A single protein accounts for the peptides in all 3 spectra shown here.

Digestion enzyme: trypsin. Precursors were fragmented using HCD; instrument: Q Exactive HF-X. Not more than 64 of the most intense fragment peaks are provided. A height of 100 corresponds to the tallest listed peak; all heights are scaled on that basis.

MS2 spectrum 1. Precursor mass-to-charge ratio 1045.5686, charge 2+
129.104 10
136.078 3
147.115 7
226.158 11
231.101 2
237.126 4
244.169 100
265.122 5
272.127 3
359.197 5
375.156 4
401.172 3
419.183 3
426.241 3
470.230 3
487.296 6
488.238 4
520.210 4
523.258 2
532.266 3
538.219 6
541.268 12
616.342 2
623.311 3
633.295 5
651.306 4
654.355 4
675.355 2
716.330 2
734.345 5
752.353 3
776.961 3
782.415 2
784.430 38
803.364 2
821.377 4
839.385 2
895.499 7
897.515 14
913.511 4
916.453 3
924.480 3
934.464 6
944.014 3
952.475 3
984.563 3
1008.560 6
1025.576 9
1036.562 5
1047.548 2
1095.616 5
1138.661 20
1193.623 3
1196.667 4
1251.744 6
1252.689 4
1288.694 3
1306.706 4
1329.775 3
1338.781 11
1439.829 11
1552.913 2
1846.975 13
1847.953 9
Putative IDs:
#1 YTGTDLTSILQLPAEKDPK: 0.99
Ions assigned: y1-H2O (129.104); imm. Y (136.078); y1 (147.115); y2-H2O (226.158); a2 (237.126); y2 (244.169); b2 (265.122); y3 (359.197); internal TGTD (375.156); internal PAEK (426.241); internal EKDP (470.230); y4 (487.296); b5-H2O (520.210); b5 (538.219); internal PAEKD (541.268); y5 (616.342); a6 (623.311); b6-H2O (633.295); b6 (651.306); b7-H2O (734.345); b7 (752.353); y14++ (776.961); y7 (784.430); b8-H2O (821.377); b8 (839.385); y8 (897.515); y17++ (913.511); a9 (924.480); b9-H2O (934.464); b9 (952.475); y9 (1025.576); p-H2O++ (1036.562); b10-H2O (1047.548); y10 (1138.661); b11 (1193.623); y11 (1251.744); b12-H2O (1288.694); b12 (1306.706); y12 (1338.781); y13 (1439.829); y14 (1552.913); b17 (1846.975)

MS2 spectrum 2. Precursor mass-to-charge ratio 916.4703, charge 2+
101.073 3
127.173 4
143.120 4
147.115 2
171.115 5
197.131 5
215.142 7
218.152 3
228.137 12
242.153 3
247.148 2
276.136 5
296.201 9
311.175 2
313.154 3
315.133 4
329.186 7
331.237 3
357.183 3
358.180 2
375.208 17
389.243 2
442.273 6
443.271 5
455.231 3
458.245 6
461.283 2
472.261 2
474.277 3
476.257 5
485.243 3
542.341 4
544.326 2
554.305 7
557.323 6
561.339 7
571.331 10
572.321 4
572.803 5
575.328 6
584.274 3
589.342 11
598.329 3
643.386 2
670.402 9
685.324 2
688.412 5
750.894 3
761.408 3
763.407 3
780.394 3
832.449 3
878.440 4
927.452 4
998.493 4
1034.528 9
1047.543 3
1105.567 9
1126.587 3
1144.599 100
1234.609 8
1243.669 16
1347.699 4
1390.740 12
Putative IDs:
#1 AVADQLEAGVDTSWLEK: 0.99
Ions assigned: imm. Q (101.073); a2 (143.120); y1 (147.115); b2 (171.115); b3 (242.153); a4 (329.186); b4 (357.183); y3 (389.243); b5 (485.243); y4-H2O (557.323); y4 (575.328); b6 (598.329); y6 (763.407); b8-H2O (780.394); y7 (878.440); y9 (1034.528); y10 (1105.567); y11 (1234.609); y12 (1347.699)
Probable second peptide in the scan: LTVQFVPSQAAETLEAK, 2+, precursor 916.51. Ions: b2 (215.142); y2 (218.152); b4 (442.273); b5 (589.342); b6 (688.412); y8 (832.449); y10 (1047.543); y11 (1144.599); y12 (1243.669); y13 (1390.740)

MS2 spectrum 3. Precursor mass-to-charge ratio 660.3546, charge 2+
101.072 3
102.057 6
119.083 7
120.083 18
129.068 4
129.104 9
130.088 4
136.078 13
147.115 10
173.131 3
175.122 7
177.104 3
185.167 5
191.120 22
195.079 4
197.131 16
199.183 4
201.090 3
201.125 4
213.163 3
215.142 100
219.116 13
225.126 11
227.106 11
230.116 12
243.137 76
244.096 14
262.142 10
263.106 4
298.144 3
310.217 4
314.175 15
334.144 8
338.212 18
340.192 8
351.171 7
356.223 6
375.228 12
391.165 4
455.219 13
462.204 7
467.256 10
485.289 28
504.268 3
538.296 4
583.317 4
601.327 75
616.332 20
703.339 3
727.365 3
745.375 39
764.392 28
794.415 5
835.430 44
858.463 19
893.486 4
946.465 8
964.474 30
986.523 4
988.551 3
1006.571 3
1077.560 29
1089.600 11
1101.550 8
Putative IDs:
#1 EILEAYPEIDK: 0.90
Ions assigned: a1 (102.057); y1-H2O (129.104); y1-NH3 (130.088); imm. Y (136.078); y1 (147.115); internal EA (201.090); a2 (215.142); b2-H2O (225.126); internal PE (227.106); b2 (243.137); y2 (262.142); internal LEA (314.175); b3-H2O (338.212); internal PEI (340.192); b3 (356.223); y3 (375.228); internal PEID (455.219); b4-H2O (467.256); y4 (504.268); b5-H2O (538.296); y5-H2O (583.317); y5 (601.327); y6 (764.392); y7 (835.430); y8-H2O (946.465); y8 (964.474); y9 (1077.560)

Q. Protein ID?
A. Osmoprotectant ABC transporter substrate-binding protein (RAK27_17100, A0AAW9JYI0, Carnobacterium maltaromaticum).

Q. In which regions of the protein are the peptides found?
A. YTGTDLTSILQLPAEKDPK (91-109), AVADQLEAGVDTSWLEK (159-175), EILEAYPEIDK (250-260).

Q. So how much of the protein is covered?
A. Sequence coverage is 15% (47 of 307 residues).